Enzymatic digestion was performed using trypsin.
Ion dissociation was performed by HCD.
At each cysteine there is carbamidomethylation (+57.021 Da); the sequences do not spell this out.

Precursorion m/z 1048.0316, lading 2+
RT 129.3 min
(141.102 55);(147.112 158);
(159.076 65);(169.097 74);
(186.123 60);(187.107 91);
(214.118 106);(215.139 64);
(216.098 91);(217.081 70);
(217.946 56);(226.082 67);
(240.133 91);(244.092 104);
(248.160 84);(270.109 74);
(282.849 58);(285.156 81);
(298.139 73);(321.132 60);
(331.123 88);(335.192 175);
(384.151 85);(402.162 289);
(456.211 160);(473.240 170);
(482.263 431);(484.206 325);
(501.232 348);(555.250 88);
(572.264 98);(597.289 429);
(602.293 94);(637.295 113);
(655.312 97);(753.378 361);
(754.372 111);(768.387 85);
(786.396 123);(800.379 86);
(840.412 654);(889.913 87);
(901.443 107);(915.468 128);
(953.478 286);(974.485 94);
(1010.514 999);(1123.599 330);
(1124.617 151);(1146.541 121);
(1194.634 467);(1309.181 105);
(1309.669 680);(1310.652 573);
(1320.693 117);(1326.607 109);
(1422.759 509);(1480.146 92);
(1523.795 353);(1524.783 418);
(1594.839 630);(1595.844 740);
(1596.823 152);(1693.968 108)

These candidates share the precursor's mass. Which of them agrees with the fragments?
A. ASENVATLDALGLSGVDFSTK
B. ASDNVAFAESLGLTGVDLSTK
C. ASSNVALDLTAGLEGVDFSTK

A, namely ASENVATLDALGLSGVDFSTK.

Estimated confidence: confident, 99%
Marked peaks:
y1 147.112
y2 248.160
y3 335.192
y4 482.263
y5 597.289
y7 753.378
y8 840.412
y9 953.478
y10 1010.514
y11 1123.599
y12 1194.634
y13 1309.669
y14 1422.759
y15 1523.795
y16 1594.839
b2 159.076
b4 402.162
b5 501.232
b6 572.264
b8 786.396
b9 901.443
b3-H2O 270.109
b4-H2O 384.151
b5-NH3 484.206
b6-NH3 555.250
b7-H2O 655.312
b8-H2O 768.387
internal NV-CO 186.123
internal NV 214.118
internal TL 215.139
internal EN-CO 216.098
internal SE 217.081
internal EN-H2O 226.082
internal EN 244.092
internal NVA 285.156
internal SEN 331.123
y16 13C 1595.844